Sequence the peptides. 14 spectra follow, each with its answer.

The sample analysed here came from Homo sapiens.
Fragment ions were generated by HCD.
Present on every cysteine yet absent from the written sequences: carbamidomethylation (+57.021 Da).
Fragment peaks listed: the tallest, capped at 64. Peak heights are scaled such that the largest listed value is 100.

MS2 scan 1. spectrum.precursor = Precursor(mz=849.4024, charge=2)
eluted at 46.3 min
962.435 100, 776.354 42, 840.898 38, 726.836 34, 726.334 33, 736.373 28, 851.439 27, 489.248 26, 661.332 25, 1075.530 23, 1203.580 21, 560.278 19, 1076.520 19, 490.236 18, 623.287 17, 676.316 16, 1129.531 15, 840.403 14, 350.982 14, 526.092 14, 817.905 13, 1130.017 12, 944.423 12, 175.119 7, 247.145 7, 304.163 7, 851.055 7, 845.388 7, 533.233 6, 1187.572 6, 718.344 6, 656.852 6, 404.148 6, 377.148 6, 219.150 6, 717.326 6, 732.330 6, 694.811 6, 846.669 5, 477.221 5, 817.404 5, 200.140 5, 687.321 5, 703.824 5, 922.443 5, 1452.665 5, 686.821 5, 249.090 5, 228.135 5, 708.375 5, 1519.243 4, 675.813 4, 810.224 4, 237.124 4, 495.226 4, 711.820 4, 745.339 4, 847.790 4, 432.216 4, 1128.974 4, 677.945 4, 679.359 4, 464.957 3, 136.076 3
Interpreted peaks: 175.119: y1 | 304.163: y2 | 432.216: y3 | 489.248: y4 | 560.278: y5 | 661.332: y6 | 776.354: y7 | 962.435: y8 | 1075.530: y9 | 1203.580: y10 | 675.813: y11^2 | 726.334: y12^2 | 247.145: b2 | 495.226: b4 | 623.287: b5 | 736.373: b6 | 922.443: b7 | 944.423: y8-H2O | 717.326: y12-H2O^2 | 477.221: b4-H2O | 219.150: a2 | 708.375: a6 | 817.404: p-CH4SO^2 | 840.403: p-H2O^2 | 840.898: p-NH3^2 | 249.090: int TM(ox) | 377.148: int TM(ox)Q | 490.236: int TM(ox)QI | 726.836: y12^2+i
Candidates, best first: {"FVTM(ox)QIWDTAGQER": "confident, 99%"}
Calculated mass: 1696.7879 Da | Precursor mass error: +1.4 ppm | Matched intensity: 67% | Bonds covered: 12 of 13 | Source protein: Ras-related protein Rab-9A (RAB9A, P51151) | Precursor neutral mass: 1696.790 Da

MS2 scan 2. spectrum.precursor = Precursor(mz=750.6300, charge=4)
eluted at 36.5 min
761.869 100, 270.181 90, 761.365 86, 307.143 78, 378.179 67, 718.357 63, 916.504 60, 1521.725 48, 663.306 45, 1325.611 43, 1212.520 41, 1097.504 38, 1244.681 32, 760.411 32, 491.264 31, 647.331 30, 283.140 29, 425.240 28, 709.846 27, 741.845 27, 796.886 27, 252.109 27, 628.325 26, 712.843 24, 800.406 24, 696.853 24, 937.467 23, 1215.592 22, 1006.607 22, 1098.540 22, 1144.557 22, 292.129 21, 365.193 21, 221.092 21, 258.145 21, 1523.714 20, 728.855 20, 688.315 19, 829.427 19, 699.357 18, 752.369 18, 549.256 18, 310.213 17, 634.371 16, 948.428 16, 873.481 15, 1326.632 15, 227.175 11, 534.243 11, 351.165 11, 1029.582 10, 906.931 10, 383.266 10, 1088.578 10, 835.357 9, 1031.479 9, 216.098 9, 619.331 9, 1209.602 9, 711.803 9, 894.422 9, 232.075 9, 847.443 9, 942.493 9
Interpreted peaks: 307.143: y2 | 378.179: y3 | 491.264: y4 | 628.325: y5 | 699.357: y6 | 800.406: y7 | 937.467: y8 | 1097.504: y9 | 549.256: y9^2 | 1212.520: y10 | 1325.611: y11 | 663.306: y11^2 | 712.843: y12^2 | 1521.725: y13 | 761.365: y13^2 | 796.886: y14^2 | 906.931: y16^2 | 270.181: b2 | 383.266: b3 | 634.371: b5 | 916.504: b8 | 1029.582: b9 | 1244.681: b12 | 752.369: y13-H2O^2 | 829.427: b16-NH3^2 | 216.098: int SAG | 221.092: int GY | 227.175: int IL | 232.075: int AC | 252.109: int NH | 283.140: int PGQ | 292.129: int AGY | 310.213: int PVL | 365.193: int LNH | 425.240: int PVLD | 761.869: y13^2+i
Candidates, best first: {"(carb)-IILNHPGQISAGYAPVLDCHTAHIACK": "confident, 99%"}
Calculated mass: 2998.4906 Da | Precursor mass error: +0.1 ppm | Matched intensity: 70% | Bonds covered: 20 of 26 | Source protein: Elongation factor 1-alpha 1 (EEF1A1, P68104) | Precursor neutral mass: 2998.491 Da

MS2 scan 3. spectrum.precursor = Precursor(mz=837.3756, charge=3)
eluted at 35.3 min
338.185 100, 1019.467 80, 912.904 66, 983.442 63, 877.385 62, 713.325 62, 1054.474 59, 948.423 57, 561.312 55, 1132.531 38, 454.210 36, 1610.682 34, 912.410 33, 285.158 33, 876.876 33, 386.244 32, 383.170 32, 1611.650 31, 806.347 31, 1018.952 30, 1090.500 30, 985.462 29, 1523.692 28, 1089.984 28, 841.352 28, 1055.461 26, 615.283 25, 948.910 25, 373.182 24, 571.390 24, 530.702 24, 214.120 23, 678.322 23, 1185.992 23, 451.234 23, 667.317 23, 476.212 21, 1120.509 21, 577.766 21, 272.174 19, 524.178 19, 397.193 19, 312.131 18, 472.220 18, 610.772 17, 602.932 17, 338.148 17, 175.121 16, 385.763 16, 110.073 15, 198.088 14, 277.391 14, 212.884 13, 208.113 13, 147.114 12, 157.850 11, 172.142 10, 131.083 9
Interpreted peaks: 175.121: y1 | 713.325: y6 | 610.772: y10^2 | 1610.682: y14 | 841.352: y15^2 | 876.876: y16^2 | 912.410: y17^2 | 983.442: y19^2 | 1018.952: y20^2 | 1054.474: y21^2 | 1089.984: y22^2 | 373.182: y3-H2O | 214.120: int AAA | 285.158: int AAAA | 110.073: immonium H | 877.385: y16^2+i | 912.904: y17^2+i
Candidates, best first: {"FPSAAAAAAAAMGDSLCSFHANDTR": "fairly confident, 90%"}
Calculated mass: 2509.1114 Da | Precursor mass error: -2.6 ppm | Matched intensity: 36% | Bonds covered: 11 of 24 | Source protein: Homeobox protein orthopedia (OTP, Q5XKR4) | Precursor neutral mass: 2509.105 Da

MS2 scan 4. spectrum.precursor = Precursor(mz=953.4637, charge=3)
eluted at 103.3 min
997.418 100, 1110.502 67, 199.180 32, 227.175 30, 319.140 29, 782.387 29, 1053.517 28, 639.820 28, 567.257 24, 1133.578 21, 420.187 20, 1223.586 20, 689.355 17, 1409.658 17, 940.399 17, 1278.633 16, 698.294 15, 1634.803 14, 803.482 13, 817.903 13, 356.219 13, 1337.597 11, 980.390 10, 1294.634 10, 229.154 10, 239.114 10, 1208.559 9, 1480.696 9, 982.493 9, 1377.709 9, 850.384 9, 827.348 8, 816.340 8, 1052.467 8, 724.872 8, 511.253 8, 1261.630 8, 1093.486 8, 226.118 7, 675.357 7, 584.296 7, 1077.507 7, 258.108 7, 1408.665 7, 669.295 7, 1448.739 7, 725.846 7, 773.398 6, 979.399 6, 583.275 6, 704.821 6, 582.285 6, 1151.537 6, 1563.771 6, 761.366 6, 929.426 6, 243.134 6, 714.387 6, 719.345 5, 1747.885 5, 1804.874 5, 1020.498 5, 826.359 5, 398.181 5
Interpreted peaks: 319.140: y2 | 420.187: y3 | 567.257: y4 | 698.294: y5 | 826.359: y6 | 940.399: y7 | 997.418: y8 | 1110.502: y9 | 1223.586: y10 | 1294.634: y11 | 1409.658: y12 | 1480.696: y13 | 1804.874: y16 | 227.175: b2 | 356.219: b3 | 714.387: b6 | 982.493: b8 | 1053.517: b9 | 1278.633: b11 | 639.820: b11^2 | 1377.709: b12 | 689.355: b12^2 | 1448.739: b13 | 724.872: b13^2 | 1563.771: b14 | 782.387: b14^2 | 1634.803: b15 | 817.903: b15^2 | 1747.885: b16 | 979.399: y8-H2O | 980.390: y8-NH3 | 1093.486: y9-NH3 | 199.180: a2 | 226.118: int PQ | 239.114: int TH | 243.134: int LE | 258.108: int ADA | 511.253: int PQVAD | 582.285: int PQVADA
Candidates, best first: {"LLEMNLMHAPQVADAILGNQMFTHY isolated at M+1": "fairly confident, 90%"}
Calculated mass: 2856.3761 Da | Matched intensity: 77% | Bonds covered: 18 of 24 | Source protein: Clathrin heavy chain 1 (CLTC, Q00610) | Precursor neutral mass: 2857.369 Da (M+1 peak)

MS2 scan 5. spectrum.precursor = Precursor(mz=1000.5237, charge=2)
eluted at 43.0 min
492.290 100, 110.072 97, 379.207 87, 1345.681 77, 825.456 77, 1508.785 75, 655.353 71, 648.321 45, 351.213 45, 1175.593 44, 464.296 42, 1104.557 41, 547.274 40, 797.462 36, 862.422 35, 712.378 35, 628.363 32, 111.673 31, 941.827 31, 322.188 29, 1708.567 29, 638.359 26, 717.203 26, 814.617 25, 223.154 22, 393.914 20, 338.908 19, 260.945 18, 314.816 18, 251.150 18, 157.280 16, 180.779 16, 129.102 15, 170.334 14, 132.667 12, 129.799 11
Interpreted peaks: 547.274: y5 | 648.321: y6 | 1104.557: y11 | 1175.593: y12 | 1345.681: y14 | 1508.785: y15 | 379.207: b4 | 492.290: b5 | 655.353: b6 | 712.378: b7 | 825.456: b8 | 129.102: y1-H2O | 351.213: a4 | 464.296: a5 | 797.462: a8 | 223.154: int HL-CO | 251.150: int HL | 322.188: int LAH | 110.072: immonium H
Candidates, best first: {"GLAHLYGIAGSVNVTGDEVK": "fairly confident, 90%"}
Calculated mass: 1999.0375 Da | Precursor mass error: -2.3 ppm | Matched intensity: 72% | Bonds covered: 8 of 19 | Source protein: Fructose-1,6-bisphosphatase isozyme 2 (FBP2, O00757) | Precursor neutral mass: 1999.033 Da

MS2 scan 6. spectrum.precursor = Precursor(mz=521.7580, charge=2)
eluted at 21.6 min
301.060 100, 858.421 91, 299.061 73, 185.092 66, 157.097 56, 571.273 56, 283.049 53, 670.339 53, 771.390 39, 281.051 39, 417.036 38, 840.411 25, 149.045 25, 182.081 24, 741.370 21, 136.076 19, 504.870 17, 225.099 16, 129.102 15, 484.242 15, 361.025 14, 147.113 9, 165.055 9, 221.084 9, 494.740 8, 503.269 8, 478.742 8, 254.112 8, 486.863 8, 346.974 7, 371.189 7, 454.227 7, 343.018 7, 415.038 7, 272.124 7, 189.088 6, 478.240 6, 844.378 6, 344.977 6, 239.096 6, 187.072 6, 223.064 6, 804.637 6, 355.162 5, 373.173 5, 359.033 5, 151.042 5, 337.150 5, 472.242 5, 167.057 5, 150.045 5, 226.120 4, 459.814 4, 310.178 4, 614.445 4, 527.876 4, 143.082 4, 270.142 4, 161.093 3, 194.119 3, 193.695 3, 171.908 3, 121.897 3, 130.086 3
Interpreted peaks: 147.113: y1 | 310.178: y2 | 484.242: y4 | 571.273: y5 | 670.339: y6 | 771.390: y7 | 858.421: y8 | 478.240: y9^2 | 185.092: b2 | 272.124: b3 | 373.173: b4 | 472.242: b5 | 129.102: y1-H2O | 130.086: y1-NH3 | 840.411: y8-H2O | 254.112: b3-H2O | 355.162: b4-H2O | 454.227: b5-H2O | 157.097: a2 | 161.093: int ST-CO | 189.088: int ST | 136.076: immonium Y | 478.742: y9^2+i
Candidates, best first: {"SPSTVSSSYK": "confident, 99%"}
Calculated mass: 1041.4979 Da | Precursor mass error: +3.4 ppm | Matched intensity: 47% | Bonds covered: 8 of 9 | Source protein: Neurofilament medium polypeptide (NEFM, P07197) | Precursor neutral mass: 1041.501 Da

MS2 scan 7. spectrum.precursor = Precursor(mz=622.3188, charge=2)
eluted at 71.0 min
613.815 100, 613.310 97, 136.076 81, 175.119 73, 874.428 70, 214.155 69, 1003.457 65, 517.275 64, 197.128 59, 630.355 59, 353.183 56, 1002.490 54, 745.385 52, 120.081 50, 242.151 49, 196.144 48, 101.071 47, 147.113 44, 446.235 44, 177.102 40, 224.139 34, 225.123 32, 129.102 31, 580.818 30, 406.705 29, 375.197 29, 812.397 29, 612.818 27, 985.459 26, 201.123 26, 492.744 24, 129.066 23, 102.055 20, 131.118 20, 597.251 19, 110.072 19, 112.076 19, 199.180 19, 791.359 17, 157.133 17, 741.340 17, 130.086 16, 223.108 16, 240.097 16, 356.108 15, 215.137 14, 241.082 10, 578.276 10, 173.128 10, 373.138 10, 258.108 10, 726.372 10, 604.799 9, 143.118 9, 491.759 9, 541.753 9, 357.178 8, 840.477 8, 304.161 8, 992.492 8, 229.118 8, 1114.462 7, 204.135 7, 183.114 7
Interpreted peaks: 175.119: y1 | 304.161: y2 | 375.197: y3 | 446.235: y4 | 517.275: y5 | 630.355: y6 | 745.385: y7 | 874.428: y8 | 1002.490: y9 | 242.151: b2 | 985.459: y9-NH3 | 492.744: y9-H2O^2 | 224.139: b2-H2O | 225.123: b2-NH3 | 353.183: b3-NH3 | 597.251: b5-NH3 | 101.071: a1 | 214.155: a2 | 613.310: p-H2O^2 | 613.815: p-NH3^2 | 201.123: int DL-CO | 229.118: int DL | 240.097: int QE-H2O | 258.108: int QE | 373.138: int QED | 102.055: immonium E
Candidates, best first: {"QLQEDLAAAER": "confident, 99%"}
Calculated mass: 1242.6204 Da | Precursor mass error: +2.1 ppm | Matched intensity: 56% | Bonds covered: 9 of 10 | Source protein: Myosin-11 (MYH11, P35749) | Precursor neutral mass: 1242.623 Da

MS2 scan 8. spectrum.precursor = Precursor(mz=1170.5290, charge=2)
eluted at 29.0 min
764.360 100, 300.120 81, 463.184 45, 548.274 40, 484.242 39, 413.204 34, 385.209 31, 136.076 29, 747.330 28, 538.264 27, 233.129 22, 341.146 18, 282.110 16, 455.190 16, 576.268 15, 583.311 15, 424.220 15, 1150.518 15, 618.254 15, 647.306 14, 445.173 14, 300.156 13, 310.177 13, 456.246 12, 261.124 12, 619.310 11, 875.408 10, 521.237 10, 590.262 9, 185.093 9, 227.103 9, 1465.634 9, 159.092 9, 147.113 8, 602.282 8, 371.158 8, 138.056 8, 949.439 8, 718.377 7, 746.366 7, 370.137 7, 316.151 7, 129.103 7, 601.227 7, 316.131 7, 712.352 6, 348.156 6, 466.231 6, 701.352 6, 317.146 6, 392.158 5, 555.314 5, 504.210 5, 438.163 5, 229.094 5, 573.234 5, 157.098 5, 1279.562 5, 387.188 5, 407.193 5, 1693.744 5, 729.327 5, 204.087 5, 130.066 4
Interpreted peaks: 147.113: y1 | 310.177: y2 | 424.220: y3 | 538.264: y4 | 764.360: y6 | 949.439: y8 | 1150.518: y10 | 1279.562: y11 | 1465.634: y12 | 1693.744: y14 | 261.124: b2 | 348.156: b3 | 463.184: b4 | 576.268: b5 | 647.306: b6 | 129.103: y1-H2O | 407.193: y3-NH3 | 521.237: y4-NH3 | 747.330: y6-NH3 | 445.173: b4-H2O | 233.129: a2 | 548.274: a5 | 619.310: a6 | 157.098: int PS-CO | 185.093: int PS | 227.103: int PE | 229.094: int NN | 282.110: int PSD-H2O | 300.120: int PSD | 300.156: int DIA | 316.131: int EW | 316.151: int SDI | 341.146: int PEN | 387.188: int SDIA | 392.158: int NNY | 413.204: int PSDI | 455.190: int PENN | 484.242: int PSDIA | 583.311: int PSDIAV | 618.254: int PENNY | 136.076: immonium Y | 159.092: immonium W
Candidates, best first: {"YPSDIAVEWESNGQPENNYK": "confident, 99%"}
Calculated mass: 2339.0342 Da | Precursor mass error: +3.9 ppm | Matched intensity: 82% | Bonds covered: 14 of 19 | Precursor neutral mass: 2339.043 Da

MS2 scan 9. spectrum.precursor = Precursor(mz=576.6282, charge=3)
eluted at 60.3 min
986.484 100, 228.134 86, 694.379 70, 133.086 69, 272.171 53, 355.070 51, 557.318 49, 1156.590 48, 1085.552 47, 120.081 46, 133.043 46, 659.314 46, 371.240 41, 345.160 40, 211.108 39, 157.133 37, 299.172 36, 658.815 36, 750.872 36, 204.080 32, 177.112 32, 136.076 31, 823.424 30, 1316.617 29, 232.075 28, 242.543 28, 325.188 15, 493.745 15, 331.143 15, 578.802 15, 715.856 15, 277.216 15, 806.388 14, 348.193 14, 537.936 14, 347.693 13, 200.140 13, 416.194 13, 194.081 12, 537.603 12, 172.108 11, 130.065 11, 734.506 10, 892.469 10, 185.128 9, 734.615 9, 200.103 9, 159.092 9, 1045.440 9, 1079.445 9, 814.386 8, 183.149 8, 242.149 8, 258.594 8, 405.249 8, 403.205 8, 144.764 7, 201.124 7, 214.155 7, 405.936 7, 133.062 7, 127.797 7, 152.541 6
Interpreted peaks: 272.171: y2 | 371.240: y3 | 557.318: y4 | 694.379: y5 | 347.693: y5^2 | 823.424: y6 | 986.484: y7 | 493.745: y7^2 | 1085.552: y8 | 1156.590: y9 | 578.802: y9^2 | 1316.617: y10 | 658.815: y10^2 | 750.872: y12^2 | 228.134: b2 | 299.172: b3 | 806.388: y6-NH3 | 403.205: y6-H2O^2 | 211.108: b2-NH3 | 200.140: a2 | 157.133: int AL-CO | 172.108: int QA-CO | 185.128: int AL | 200.103: int QA | 204.080: int CA-CO | 232.075: int CA | 331.143: int CAV | 345.160: int ALC | 416.194: int ALCA | 133.043: immonium C(cam) | 136.076: immonium Y | 159.092: immonium W | 659.314: y10^2+i
Candidates, best first: {"VQALCAVYEHWVPR": "confident, 99%"}
Calculated mass: 1726.8613 Da | Precursor mass error: +0.8 ppm | Matched intensity: 70% | Bonds covered: 11 of 13 | Source protein: UDP-glucose 6-dehydrogenase (UGDH, O60701) | Precursor neutral mass: 1726.863 Da

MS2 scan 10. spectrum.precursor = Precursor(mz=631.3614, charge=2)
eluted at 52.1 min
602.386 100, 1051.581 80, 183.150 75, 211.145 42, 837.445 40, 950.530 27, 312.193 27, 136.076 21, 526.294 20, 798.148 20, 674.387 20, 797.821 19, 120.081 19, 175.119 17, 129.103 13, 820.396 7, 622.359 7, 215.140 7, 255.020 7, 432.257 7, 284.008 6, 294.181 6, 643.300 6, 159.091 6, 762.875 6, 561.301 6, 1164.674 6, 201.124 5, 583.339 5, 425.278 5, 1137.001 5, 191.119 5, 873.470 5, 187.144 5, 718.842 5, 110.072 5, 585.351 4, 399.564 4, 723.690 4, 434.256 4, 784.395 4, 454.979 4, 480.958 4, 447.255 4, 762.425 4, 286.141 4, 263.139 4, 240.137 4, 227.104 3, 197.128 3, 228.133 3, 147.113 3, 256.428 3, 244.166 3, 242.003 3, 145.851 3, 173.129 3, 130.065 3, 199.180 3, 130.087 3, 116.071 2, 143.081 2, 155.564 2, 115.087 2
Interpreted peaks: 175.119: y1 | 432.257: y3 | 561.301: y4 | 674.387: y5 | 837.445: y6 | 950.530: y7 | 1051.581: y8 | 526.294: y8^2 | 1164.674: y9 | 211.145: b2 | 312.193: b3 | 425.278: b4 | 294.181: b3-H2O | 183.150: a2 | 622.359: p-H2O^2 | 187.144: int IT-CO | 197.128: int IT-H2O | 215.140: int IT | 136.076: immonium Y
Candidates, best first: {"PITLYLEKER": "confident, 99%"}
Calculated mass: 1260.7078 Da | Precursor mass error: +0.4 ppm | Matched intensity: 56% | Bonds covered: 8 of 9 | Precursor neutral mass: 1260.708 Da

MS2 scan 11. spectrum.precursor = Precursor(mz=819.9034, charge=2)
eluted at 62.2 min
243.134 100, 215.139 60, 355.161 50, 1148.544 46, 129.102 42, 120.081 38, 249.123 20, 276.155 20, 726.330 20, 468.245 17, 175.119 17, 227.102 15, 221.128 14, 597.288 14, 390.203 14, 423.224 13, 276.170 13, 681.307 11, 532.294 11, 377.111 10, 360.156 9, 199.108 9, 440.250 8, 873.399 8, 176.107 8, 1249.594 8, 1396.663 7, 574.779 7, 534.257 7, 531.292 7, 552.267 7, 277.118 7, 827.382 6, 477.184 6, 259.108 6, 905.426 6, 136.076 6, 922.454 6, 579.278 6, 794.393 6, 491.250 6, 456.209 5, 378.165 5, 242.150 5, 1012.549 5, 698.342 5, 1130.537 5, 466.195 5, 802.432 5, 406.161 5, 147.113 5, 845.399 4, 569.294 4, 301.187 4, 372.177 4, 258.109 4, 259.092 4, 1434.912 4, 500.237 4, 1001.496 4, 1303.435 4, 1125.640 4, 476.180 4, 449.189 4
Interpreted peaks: 276.155: y2 | 423.224: y3 | 552.267: y4 | 681.307: y5 | 794.393: y6 | 922.454: y7 | 1148.544: y9 | 574.779: y9^2 | 1249.594: y10 | 1396.663: y11 | 243.134: b2 | 390.203: b3 | 491.250: b4 | 845.399: b7 | 534.257: y4-H2O | 905.426: y7-NH3 | 1130.537: y9-H2O | 215.139: a2 | 199.108: int TP | 221.128: int FT-CO | 227.102: int PE | 242.150: int QI | 249.123: int FT | 258.109: int EQ | 259.092: int EE | 259.108: int EF-H2O | 276.170: int FK | 277.118: int EF | 355.161: int PEQ | 360.156: int EFT-H2O | 372.177: int IEE | 378.165: int EFT | 406.161: int EEF | 456.209: int TPEQ | 468.245: int PEQI | 500.237: int EQIE | 597.288: int PEQIE | 726.330: int PEQIEE | 120.081: immonium F
Candidates, best first: {"IEFTPEQIEEFKE": "confident, 99%"}
Calculated mass: 1637.7825 Da | Precursor mass error: +6.0 ppm | Matched intensity: 76% | Bonds covered: 9 of 12 | Source protein: Myosin light chain 3 (MYL3, P08590) | Precursor neutral mass: 1637.792 Da

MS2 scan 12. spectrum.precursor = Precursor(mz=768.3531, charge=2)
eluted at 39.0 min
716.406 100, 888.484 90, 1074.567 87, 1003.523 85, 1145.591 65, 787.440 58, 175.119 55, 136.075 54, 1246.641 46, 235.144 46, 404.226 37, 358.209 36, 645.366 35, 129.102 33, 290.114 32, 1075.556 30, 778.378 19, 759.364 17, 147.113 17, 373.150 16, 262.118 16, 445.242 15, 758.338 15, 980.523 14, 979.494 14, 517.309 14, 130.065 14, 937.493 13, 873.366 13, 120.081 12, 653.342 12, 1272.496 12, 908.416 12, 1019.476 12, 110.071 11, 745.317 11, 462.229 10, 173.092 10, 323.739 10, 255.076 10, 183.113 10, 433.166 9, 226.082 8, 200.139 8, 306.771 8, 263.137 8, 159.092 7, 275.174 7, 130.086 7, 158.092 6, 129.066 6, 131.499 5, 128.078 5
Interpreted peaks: 175.119: y1 | 404.226: y3 | 517.309: y4 | 645.366: y5 | 716.406: y6 | 787.440: y7 | 888.484: y8 | 1003.523: y9 | 1074.567: y10 | 1145.591: y11 | 1246.641: y12 | 158.092: y1-NH3 | 759.364: p-H2O^2 | 173.092: int TA
Candidates, best first: {"(ac)-SCTAADTAAQITQR": "fairly confident, 90%"}
Calculated mass: 1534.7046 Da | Precursor mass error: -8.4 ppm | Matched intensity: 54% | Bonds covered: 11 of 13 | Precursor neutral mass: 1534.692 Da

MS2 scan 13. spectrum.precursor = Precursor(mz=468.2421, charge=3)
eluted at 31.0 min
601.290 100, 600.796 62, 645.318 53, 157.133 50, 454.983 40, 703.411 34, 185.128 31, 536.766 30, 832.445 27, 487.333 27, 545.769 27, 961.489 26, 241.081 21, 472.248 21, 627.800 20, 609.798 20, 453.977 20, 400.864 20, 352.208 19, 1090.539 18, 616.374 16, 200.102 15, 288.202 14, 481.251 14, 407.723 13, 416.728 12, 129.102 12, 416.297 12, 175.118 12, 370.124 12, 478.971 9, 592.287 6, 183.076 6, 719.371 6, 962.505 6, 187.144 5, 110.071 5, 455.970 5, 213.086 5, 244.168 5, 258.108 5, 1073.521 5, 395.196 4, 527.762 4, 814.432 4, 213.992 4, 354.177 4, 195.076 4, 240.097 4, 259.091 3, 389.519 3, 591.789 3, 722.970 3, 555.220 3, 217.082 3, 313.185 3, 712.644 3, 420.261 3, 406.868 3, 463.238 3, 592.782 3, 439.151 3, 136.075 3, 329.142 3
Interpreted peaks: 288.202: y2 | 416.297: y3 | 487.333: y4 | 244.168: y4^2 | 616.374: y5 | 703.411: y6 | 352.208: y6^2 | 832.445: y7 | 416.728: y7^2 | 961.489: y8 | 481.251: y8^2 | 1090.539: y9 | 545.769: y9^2 | 609.798: y10^2 | 406.868: y10^3 | 645.318: y11^2 | 185.128: b2 | 313.185: b3 | 814.432: y7-H2O | 407.723: y7-H2O^2 | 472.248: y8-H2O^2 | 1073.521: y9-NH3 | 536.766: y9-H2O^2 | 600.796: y10-H2O^2 | 601.290: y10-NH3^2 | 627.800: b11-NH3^2 | 157.133: a2 | 200.102: int AQ | 217.082: int ES | 240.097: int QE-H2O | 241.081: int EE-H2O | 258.108: int QE | 259.091: int EE | 329.142: int AQE
Candidates, best first: {"LAQEEESEAKRL": "confident, 99%"}
Calculated mass: 1401.7100 Da | Precursor mass error: -3.9 ppm | Matched intensity: 76% | Bonds covered: 10 of 11 | Source protein: Pescadillo homolog (PES1, O00541) | Precursor neutral mass: 1401.704 Da

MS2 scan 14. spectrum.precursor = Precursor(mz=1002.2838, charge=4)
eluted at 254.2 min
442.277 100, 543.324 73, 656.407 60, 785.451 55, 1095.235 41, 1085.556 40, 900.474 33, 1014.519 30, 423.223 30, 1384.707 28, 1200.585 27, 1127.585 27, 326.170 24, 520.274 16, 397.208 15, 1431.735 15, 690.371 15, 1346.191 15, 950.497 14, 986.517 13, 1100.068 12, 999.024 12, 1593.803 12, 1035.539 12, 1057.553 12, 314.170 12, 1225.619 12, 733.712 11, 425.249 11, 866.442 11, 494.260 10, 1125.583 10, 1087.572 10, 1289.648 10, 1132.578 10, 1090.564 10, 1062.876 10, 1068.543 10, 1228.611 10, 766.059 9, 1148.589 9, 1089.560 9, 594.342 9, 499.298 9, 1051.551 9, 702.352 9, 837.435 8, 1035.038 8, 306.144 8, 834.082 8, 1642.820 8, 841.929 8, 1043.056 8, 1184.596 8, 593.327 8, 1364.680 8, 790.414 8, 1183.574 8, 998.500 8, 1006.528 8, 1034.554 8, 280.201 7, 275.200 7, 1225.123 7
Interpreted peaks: 442.277: y4 | 543.324: y5 | 656.407: y6 | 785.451: y7 | 900.474: y8 | 1014.519: y9 | 1085.556: y10 | 1200.585: y11 | 1384.707: y13 | 1225.123: y22^2 | 1289.648: y23^2 | 1346.191: y24^2 | 1593.803: y29^2 | 1062.876: y29^3 | 1095.235: y30^3 | 1127.585: y31^3 | 425.249: y4-NH3 | 1068.543: y10-NH3 | 1183.574: y11-NH3 | 314.170: int AIE | 326.170: int PLD | 397.208: int PLDA | 423.223: int PPLD | 494.260: int PPLDA | 520.274: int PPPLD | 593.327: int PPLDAV | 1225.619: y22^2+i
Candidates, best first: {"LAKAIEPPPLDAVIEAEHTLRELDALDANDELTPLGR": "fairly confident, 90%"}
Calculated mass: 4005.1059 Da | Precursor mass error: +0.1 ppm | Matched intensity: 67% | Bonds covered: 15 of 36 | Source protein: ATP-dependent RNA helicase A (DHX9, Q08211) | Precursor neutral mass: 4005.106 Da